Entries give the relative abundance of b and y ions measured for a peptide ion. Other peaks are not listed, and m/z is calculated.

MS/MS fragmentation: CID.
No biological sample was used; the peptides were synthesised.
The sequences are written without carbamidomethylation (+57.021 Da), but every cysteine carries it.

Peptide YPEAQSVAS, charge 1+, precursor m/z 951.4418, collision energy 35
<pre>
390.166[60] [b(3)]
461.203[90] [b(4)]
491.246[40] [y(5)]
562.283[30] [y(6)]
589.262[380] [b(5)]
676.294[170] [b(6)]
691.326[30] [y(7)]
775.362[1000] [b(7)]
788.378[80] [y(8)]
846.399[740] [b(8)]
</pre>

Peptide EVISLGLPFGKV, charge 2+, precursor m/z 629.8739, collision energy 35
<pre>
229.118[80] [b(2)]
246.181[10] [y(2)]
303.203[70] [y(3)]
342.202[60] [b(3)]
429.234[50] [b(4)]
450.271[40] [y(4)]
459.276[10] [y(9)²⁺]
515.818[150] [y(10)²⁺]
542.318[130] [b(5)]
547.324[1000] [y(5)]
565.353[20] [y(11)²⁺]
571.334[190] [b(11)²⁺]
599.340[240] [b(6)]
660.408[110] [y(6)]
712.424[370] [b(7)]
717.429[610] [y(7)]
830.513[100] [y(8)]
917.545[270] [y(9)]
956.545[90] [b(9)]
1013.567[60] [b(10)]
1030.630[160] [y(10)]
1141.662[40] [b(11)]
</pre>

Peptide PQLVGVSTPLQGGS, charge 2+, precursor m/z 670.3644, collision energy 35
<pre>
226.119[20] [b(2)]
339.203[70] [b(3)]
348.151[20] [y(4)]
438.271[120] [b(4)]
495.293[30] [b(5)]
558.288[440] [y(6)]
594.361[1000] [b(6)]
659.336[90] [y(7)]
681.393[120] [b(7)]
746.368[980] [y(8)]
782.441[290] [b(8)]
845.436[30] [y(9)]
902.458[160] [y(10)]
992.578[50] [b(10)]
1001.526[60] [y(11)]
1120.636[90] [b(11)]
</pre>

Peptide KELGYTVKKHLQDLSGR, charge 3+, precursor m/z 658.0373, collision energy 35
<pre>
258.145[20] [b(2)]
319.172[20] [y(3)]
371.229[30] [b(3)]
428.250[10] [b(4)]
432.257[250] [y(4)]
463.246[310] [y(8)²⁺]
524.313[50] [b(9)²⁺]
527.294[80] [y(9)²⁺]
547.283[100] [y(5)]
591.314[100] [b(5)]
592.843[50] [b(10)²⁺]
640.875[150] [y(11)²⁺]
649.385[50] [b(11)²⁺]
675.342[210] [y(6)]
691.399[180] [y(12)²⁺]
692.361[40] [b(6)]
713.414[50] [b(12)²⁺]
770.928[220] [b(13)²⁺]
772.931[80] [y(13)²⁺]
788.426[260] [y(7)]
791.430[60] [b(7)]
801.442[500] [y(14)²⁺]
827.470[30] [b(14)²⁺]
857.984[1000] [y(15)²⁺]
870.986[10] [b(15)²⁺]
899.497[50] [b(16)²⁺]
919.525[90] [b(8)]
922.505[750] [y(16)²⁺]
925.485[280] [y(8)]
1047.620[110] [b(9)]
1053.580[90] [y(9)]
1181.675[30] [y(10)]
</pre>

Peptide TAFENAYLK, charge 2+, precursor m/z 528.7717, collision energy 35
<pre>
173.092[190] [b(2)]
260.197[30] [y(2)]
320.160[70] [b(3)]
423.260[60] [y(3)]
442.729[710] [y(7)²⁺]
449.203[50] [b(4)]
478.248[30] [y(8)²⁺]
494.297[30] [y(4)]
608.340[130] [y(5)]
634.283[10] [b(6)]
737.383[250] [y(6)]
797.346[20] [b(7)]
884.451[1000] [y(7)]
910.430[40] [b(8)]
955.488[20] [y(8)]
</pre>

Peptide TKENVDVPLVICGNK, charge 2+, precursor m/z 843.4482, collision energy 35
<pre>
318.177[40] [y(3)]
359.193[60] [b(3)]
393.703[10] [b(7)²⁺]
473.235[40] [b(4)]
478.208[140] [y(4)]
498.772[40] [b(9)²⁺]
500.286[30] [y(9)²⁺]
548.306[10] [b(10)²⁺]
557.800[20] [y(10)²⁺]
572.304[180] [b(5)]
591.292[210] [y(5)]
607.334[20] [y(11)²⁺]
684.863[10] [b(12)²⁺]
687.331[300] [b(6)]
690.360[60] [y(6)]
713.374[40] [b(13)²⁺]
728.877[40] [y(13)²⁺]
770.395[40] [b(14)²⁺]
786.399[450] [b(7)]
792.924[60] [y(14)²⁺]
803.444[20] [y(7)]
883.452[50] [b(8)]
900.497[1000] [y(8)]
996.536[50] [b(9)]
999.566[400] [y(9)]
1095.604[170] [b(10)]
1114.593[450] [y(10)]
1208.688[150] [b(11)]
1213.661[130] [y(11)]
1327.704[130] [y(12)]
1368.719[10] [b(12)]
1456.746[120] [y(13)]
</pre>

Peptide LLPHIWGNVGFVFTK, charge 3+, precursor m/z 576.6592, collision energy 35
<pre>
227.175[60] [b(2)]
395.229[20] [y(3)]
399.231[30] [y(7)²⁺]
466.261[30] [b(8)²⁺]
494.297[50] [y(4)]
515.795[240] [b(9)²⁺]
544.306[40] [b(10)²⁺]
617.840[20] [b(11)²⁺]
641.366[70] [y(5)]
667.374[10] [b(12)²⁺]
698.387[440] [y(6)]
751.401[1000] [y(13)²⁺]
760.450[10] [b(6)]
791.432[10] [b(14)²⁺]
797.456[30] [y(7)]
817.472[10] [b(7)]
931.515[50] [b(8)]
</pre>

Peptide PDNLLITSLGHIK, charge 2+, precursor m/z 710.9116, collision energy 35
<pre>
213.087[20] [b(2)]
260.197[30] [y(2)]
327.130[160] [b(3)]
327.700[20] [y(6)²⁺]
397.256[50] [y(3)]
440.214[190] [b(4)]
454.277[160] [y(4)]
491.308[10] [y(9)²⁺]
553.298[270] [b(5)]
567.361[120] [y(5)]
581.317[90] [b(11)²⁺]
604.872[160] [y(11)²⁺]
637.859[40] [b(12)²⁺]
654.393[300] [y(6)]
662.385[50] [y(12)²⁺]
666.382[220] [b(6)]
755.441[880] [y(7)]
767.430[60] [b(7)]
854.462[30] [b(8)]
868.525[1000] [y(8)]
967.546[20] [b(9)]
981.609[630] [y(9)]
1024.567[20] [b(10)]
1094.693[70] [y(10)]
1161.626[90] [b(11)]
1208.736[60] [y(11)]
1274.710[90] [b(12)]
1323.763[10] [y(12)]
</pre>

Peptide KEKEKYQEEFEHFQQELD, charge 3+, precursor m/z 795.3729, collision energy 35
<pre>
247.129[39] [y(2)]
504.230[39] [y(4)]
596.767[39] [y(9)²⁺]
661.288[20] [y(10)²⁺]
670.330[235] [b(10)²⁺]
734.851[98] [b(11)²⁺]
779.357[20] [y(6)]
803.381[39] [b(12)²⁺]
876.915[137] [b(13)²⁺]
916.416[39] [y(7)]
940.944[412] [b(14)²⁺]
1004.974[353] [b(15)²⁺]
1063.542[20] [b(8)]
1063.987[59] [y(16)²⁺]
1069.495[1000] [b(16)²⁺]
1126.037[98] [b(17)²⁺]
1128.508[118] [y(17)²⁺]
</pre>

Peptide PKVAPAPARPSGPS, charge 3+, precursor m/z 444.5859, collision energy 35
<pre>
203.103[30] [y(2)]
226.155[30] [b(2)]
247.160[70] [b(5)²⁺]
260.124[20] [y(3)]
282.679[150] [b(6)²⁺]
325.223[30] [b(3)]
331.205[80] [b(7)²⁺]
366.724[50] [b(8)²⁺]
384.704[1000] [y(8)²⁺]
396.261[30] [b(4)]
468.749[20] [y(10)²⁺]
493.313[20] [b(5)]
536.817[30] [b(11)²⁺]
564.350[420] [b(6)]
565.327[440] [b(12)²⁺]
600.310[30] [y(6)]
671.347[50] [y(7)]
768.400[140] [y(8)]
</pre>